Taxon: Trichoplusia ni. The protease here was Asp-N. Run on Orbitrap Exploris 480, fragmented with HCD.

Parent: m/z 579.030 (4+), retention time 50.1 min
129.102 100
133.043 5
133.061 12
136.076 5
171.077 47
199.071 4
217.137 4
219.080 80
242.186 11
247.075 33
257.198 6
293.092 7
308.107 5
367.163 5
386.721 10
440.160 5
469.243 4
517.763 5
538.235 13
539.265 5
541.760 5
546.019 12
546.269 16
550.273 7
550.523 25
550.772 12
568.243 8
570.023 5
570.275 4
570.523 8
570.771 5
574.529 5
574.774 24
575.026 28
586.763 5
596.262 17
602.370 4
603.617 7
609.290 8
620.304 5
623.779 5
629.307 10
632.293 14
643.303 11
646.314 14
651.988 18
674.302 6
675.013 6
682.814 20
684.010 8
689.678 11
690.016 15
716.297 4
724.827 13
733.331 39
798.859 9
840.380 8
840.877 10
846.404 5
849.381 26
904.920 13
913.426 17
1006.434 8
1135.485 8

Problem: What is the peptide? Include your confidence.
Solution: DMLKKTMTTKEC[+57.0215]LHRFC[+57.0215]N
Chance of being right: 99%

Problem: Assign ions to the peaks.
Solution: 133.043: immonium C(cam), 133.061: y1, 219.080: a2, 242.186: int(LK), 247.075: b2, 257.198: int(KK), 293.092: y2, 308.107: int(FC[+57.0215]), 367.163: y5++, 440.160: y3, 550.273: y17++++, 568.243: y8++, 574.529: precursor-H2O++++, 574.774: precursor-NH3++++, 575.026: precursor-NH3++++ 13C, 596.262: y4, 609.290: y14+++, 623.779: y9-NH3++, 632.293: y9++, 651.988: y15+++, 674.302: y10-NH3++, 682.814: y10++, 689.678: y16+++, 690.016: y16+++ 13C, 716.297: y5-NH3, 724.827: y11-NH3++, 798.859: y12++, 840.380: y13-H2O++, 840.877: y13-NH3++, 846.404: y6, 849.381: y13++, 904.920: y14-NH3++, 913.426: y14++, 1006.434: y7, 1135.485: y8